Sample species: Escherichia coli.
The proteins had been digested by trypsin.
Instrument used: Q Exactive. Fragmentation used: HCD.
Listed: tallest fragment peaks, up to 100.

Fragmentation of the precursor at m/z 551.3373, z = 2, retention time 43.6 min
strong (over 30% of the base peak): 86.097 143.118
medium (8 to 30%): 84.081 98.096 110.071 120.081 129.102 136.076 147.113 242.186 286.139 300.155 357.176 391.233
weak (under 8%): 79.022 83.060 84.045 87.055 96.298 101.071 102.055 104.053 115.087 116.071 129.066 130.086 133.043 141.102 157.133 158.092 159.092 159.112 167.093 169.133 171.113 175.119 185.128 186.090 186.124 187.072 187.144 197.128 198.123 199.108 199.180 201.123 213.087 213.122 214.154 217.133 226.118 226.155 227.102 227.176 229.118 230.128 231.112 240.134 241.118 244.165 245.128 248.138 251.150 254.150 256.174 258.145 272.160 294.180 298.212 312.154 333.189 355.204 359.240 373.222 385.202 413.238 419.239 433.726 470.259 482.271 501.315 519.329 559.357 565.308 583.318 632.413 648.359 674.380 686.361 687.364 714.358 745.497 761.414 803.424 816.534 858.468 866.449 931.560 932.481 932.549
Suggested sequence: (cam)-IDAIIKPFK - strong
PTMs: carbamidomethylation on the N-terminus | Elemental formula: C53H88N12O13 | Mass error: +0.6 ppm | Backbone bonds with an ion: 8 of 8 | Source protein: Nitrogen regulatory protein P-II 1 (glnB, P0A9Z3) | Residues: 4-12 | Protein's organism: Escherichia coli | Residues whose order the peaks leave open: none
Fragment ions:
* 147.113 = y1
* 294.180 = y2
* 391.233 = y3
* 519.329 = y4
* 632.413 = y5
* 745.497 = y6
* 816.534 = y7
* 931.560 = y8
* 171.113 = b1
* 286.139 = b2
* 357.176 = b3
* 470.259 = b4
* 129.102 = y1-H2O
* 130.086 = y1-NH3
* 373.222 = y3-H2O
* 501.315 = y4-H2O
* 143.118 = a1
* 258.145 = a2
* 157.133 = int. AI-CO
* 185.128 = int. AI
* 187.072 = int. DA
* 199.180 = int. II-CO
* 217.133 = int. PF-CO
* 226.155 = int. KP
* 227.176 = int. II
* 242.186 = int. IK
* 245.128 = int. PF
* 298.212 = int. AII
* 300.155 = int. DAI
* 413.238 = int. DAII
* 84.081 = immonium K-NH3
* 86.097 = immonium L/I
* 120.081 = immonium F